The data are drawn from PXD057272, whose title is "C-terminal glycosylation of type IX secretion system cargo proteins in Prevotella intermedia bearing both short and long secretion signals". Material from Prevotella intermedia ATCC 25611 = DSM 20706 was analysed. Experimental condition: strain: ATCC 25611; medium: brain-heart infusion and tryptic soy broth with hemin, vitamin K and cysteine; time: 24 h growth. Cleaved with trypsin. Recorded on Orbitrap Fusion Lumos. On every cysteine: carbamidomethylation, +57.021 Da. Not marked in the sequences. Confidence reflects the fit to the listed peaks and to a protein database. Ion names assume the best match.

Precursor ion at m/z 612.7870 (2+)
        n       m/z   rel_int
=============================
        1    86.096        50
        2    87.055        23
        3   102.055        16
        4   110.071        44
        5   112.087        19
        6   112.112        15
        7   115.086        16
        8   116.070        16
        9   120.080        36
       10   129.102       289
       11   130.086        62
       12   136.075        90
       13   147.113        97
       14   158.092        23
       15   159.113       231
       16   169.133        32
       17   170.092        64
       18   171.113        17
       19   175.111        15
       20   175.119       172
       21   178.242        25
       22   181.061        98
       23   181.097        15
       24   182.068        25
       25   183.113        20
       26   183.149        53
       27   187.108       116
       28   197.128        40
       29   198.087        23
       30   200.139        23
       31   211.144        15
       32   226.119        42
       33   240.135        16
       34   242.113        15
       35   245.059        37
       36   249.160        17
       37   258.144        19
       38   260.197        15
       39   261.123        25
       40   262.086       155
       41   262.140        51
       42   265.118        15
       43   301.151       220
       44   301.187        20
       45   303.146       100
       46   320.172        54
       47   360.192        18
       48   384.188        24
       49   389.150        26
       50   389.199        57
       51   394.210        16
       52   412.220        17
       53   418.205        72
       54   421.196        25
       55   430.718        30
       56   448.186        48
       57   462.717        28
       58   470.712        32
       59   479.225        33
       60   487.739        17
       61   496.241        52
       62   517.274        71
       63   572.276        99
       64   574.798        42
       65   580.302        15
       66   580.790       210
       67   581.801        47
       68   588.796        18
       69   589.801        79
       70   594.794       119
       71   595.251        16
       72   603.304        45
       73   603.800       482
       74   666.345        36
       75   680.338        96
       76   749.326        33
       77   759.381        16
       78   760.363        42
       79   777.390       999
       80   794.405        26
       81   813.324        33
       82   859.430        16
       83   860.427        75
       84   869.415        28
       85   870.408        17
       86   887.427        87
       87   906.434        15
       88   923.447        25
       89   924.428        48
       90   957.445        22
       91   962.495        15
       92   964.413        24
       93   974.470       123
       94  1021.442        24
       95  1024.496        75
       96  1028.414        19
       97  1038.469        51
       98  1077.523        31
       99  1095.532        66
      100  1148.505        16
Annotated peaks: 175.119 y(1); 418.205 y(3); 517.274 y(4); 680.338 y(5); 777.390 y(6); 389.199 y(6)²⁺; 924.428 y(7); 462.717 y(7)²⁺; 1038.469 y(8); 187.108 b(2); 301.151 b(3); 448.186 b(4); 158.092 y(1)-NH3; 759.381 y(6)-H2O; 760.363 y(6)-NH3; 860.427 y(7)-CH4SO; 430.718 y(7)-CH4SO²⁺; 974.470 y(8)-CH4SO; 1021.442 y(8)-NH3; 384.188 b(4)-CH4SO; 159.113 a(2); 580.790 precursor-CH4SO²⁺; 360.192 int(PYV); 87.055 imm N; 102.055 imm E; 112.087 imm R-NH3; 136.075 imm Y
Call: SVNM(ox)PYVNER
Assignment confidence: secure, 99%
Modified residues: oxidation on M4 | Elemental formula: C51H81N15O18S | Calculated mass: 1223.5605 Da | Error: -0.8 ppm | Organism: Prevotella intermedia | Observed mass: 1223.559 Da